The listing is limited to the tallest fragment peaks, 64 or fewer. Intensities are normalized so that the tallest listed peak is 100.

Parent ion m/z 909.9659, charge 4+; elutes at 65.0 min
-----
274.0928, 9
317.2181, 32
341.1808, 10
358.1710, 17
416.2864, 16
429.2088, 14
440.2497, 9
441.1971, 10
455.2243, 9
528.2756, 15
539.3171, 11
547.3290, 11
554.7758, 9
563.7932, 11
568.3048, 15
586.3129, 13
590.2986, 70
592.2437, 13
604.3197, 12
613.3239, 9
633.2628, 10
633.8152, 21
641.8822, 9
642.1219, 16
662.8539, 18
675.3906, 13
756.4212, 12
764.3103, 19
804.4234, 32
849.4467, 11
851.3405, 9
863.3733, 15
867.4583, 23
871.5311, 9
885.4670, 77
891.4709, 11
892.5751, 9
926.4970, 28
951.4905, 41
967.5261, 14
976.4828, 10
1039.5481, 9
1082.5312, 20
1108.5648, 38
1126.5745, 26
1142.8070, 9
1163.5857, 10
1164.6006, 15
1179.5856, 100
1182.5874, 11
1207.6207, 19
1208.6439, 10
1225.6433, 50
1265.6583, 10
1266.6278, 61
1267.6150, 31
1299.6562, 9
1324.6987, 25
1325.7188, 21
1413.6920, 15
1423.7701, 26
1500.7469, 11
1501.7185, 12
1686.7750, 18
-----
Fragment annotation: y3 = 317.2181 | b4-H2O = 341.1808 | internal TQQ = 358.1710 | y4 = 416.2864 | internal TQQA = 429.2088 | internal PGSVV = 440.2497 | b6-H2O = 455.2243 | internal PGSVVV = 539.3171 | y5 = 547.3290 | b7-H2O = 568.3048 | b7 = 586.3129 | y10 2+ = 590.2986 | y11 2+ = 633.8152 | y6 = 675.3906 | b9 = 756.4212 | internal PMFEQM = 764.3103 | y7 = 804.4234 | b10-H2O = 867.4583 | b10 = 885.4670 | y8 = 951.4905 | b12 = 1039.5481 | y9 = 1082.5312 | b13-H2O = 1108.5648 | b13 = 1126.5745 | y10 = 1179.5856 | b14-H2O = 1207.6207 | b14 = 1225.6433 | y11 = 1266.6278 | y24 2+ = 1299.6562 | b15 = 1324.6987 | y12 = 1413.6920 | b16 = 1423.7701 | y13 = 1500.7469 | y15 = 1686.7750
What it could be:
- IGTSGGIGLEPGSVVVTQQAVDASFSPMFEQMVLGK [99%]
Modifications: none
Molecular formula: C160H258N40O52S2
Theoretical neutral mass: 3635.8215 Da
Mass error: +3.6 ppm
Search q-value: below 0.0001
Residues the ladder does not order: I1-I7, G8-L9, P11-G12, T17-V21, D22-A23, L34-K36

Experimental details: Sample: Canis lupus lupus. Experimental condition: material: periodontal ligament stem cells. Proteins were subjected to digestion with trypsin. Spectrometer: Q Exactive.